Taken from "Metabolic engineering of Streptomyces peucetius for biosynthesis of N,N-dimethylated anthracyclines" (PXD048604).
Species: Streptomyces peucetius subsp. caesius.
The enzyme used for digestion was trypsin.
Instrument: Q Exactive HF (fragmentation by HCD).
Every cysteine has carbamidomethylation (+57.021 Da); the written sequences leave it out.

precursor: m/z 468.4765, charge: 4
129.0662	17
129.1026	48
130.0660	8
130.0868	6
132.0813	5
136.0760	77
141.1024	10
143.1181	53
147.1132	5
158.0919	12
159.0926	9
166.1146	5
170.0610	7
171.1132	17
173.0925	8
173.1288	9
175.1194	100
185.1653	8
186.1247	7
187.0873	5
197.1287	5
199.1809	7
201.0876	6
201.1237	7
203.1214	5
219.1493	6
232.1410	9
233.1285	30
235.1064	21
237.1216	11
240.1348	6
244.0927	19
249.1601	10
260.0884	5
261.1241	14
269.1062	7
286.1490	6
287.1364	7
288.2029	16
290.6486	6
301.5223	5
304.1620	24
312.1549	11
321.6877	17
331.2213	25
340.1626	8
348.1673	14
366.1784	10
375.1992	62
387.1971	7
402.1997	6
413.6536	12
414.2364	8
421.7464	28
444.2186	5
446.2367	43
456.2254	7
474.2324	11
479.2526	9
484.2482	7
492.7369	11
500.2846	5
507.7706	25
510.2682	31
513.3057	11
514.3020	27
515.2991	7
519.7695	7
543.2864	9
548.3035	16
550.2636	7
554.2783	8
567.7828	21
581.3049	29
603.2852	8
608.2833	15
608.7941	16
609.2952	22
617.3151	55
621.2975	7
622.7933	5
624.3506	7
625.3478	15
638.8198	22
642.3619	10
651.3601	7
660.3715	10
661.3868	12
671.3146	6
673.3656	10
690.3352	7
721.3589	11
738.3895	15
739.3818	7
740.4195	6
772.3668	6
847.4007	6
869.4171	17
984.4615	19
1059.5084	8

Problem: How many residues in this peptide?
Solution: The peptide is 15 residues long.

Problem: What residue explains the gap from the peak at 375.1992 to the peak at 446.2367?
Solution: The difference is 71.0375, which corresponds to alanine (A), residue mass 71.0371.

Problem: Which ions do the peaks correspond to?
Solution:
* 175.1194 = y1 +R
* 304.1620 = y2 +E
* 375.1992 = y3 +A
* 446.2367 = y4 +A
* 609.2952 = y5 +Y
* 772.3668 = y6 +Y
* 869.4171 = y7 +P
* 690.3352 = y11++
* 621.2975 = b5
* 550.2636 = b9++
* 158.0919 = y1-NH3
* 286.1490 = y2-H2O
* 287.1364 = y2-NH3
* 474.2324 = b4-H2O
* 603.2852 = b5-H2O
* 847.4007 = b7-H2O
* 984.4615 = b8-H2O
* 492.7369 = b8-H2O++
* 622.7933 = b10-H2O++
* 136.0760 = imm(Y)

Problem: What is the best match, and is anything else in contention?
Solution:
- EYKAELMHPYYAAER, 0.99
Further peaks fit a co-eluting peptide: KGDLVQVITGKDK/3 at m/z 467.61, with y1 147.1132, b2 186.1247, b4 414.2364, b5 513.3057, y5 548.3035, y6 661.3868